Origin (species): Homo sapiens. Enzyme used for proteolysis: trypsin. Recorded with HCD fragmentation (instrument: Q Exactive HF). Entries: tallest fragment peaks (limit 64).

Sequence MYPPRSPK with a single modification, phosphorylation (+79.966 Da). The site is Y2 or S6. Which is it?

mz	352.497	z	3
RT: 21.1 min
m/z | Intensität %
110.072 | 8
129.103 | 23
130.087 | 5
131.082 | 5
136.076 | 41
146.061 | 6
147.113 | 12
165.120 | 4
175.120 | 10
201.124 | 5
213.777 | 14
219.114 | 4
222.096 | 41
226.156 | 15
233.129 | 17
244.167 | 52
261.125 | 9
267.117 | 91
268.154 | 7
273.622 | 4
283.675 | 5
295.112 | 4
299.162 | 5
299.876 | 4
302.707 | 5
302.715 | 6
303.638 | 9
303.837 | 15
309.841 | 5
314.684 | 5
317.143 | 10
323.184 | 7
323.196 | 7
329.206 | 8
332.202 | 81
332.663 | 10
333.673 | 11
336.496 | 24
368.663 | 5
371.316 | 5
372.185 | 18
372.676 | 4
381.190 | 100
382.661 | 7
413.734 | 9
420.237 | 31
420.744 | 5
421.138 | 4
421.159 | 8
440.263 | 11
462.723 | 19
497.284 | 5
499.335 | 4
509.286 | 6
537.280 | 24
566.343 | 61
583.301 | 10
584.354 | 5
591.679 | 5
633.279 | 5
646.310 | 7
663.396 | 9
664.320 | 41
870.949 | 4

Compatible with y5^2+ at 332.663, y6^2+ at 381.190 and y5 at 664.320: S6. Not compatible: Y2. Site: S6. Peptide: MYPPRS(ph)PK.

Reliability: very strong, 99%
Peak identities:
147.113 y1
244.167 y2
664.320 y5
332.663 y5^2+
381.190 y6^2+
462.723 y7^2+
295.112 b2
129.103 y1-18
130.087 y1-17
226.156 y2-18
566.343 y5-98
646.310 y5-18
283.675 y5-98^2+
663.396 y6-98
332.202 y6-98^2+
372.185 y6-18^2+
372.676 y6-17^2+
413.734 y7-98^2+
267.117 a2
233.129 int(YP-28)
261.125 int(YP)
421.159 int(PRS(ph))
136.076 Y immonium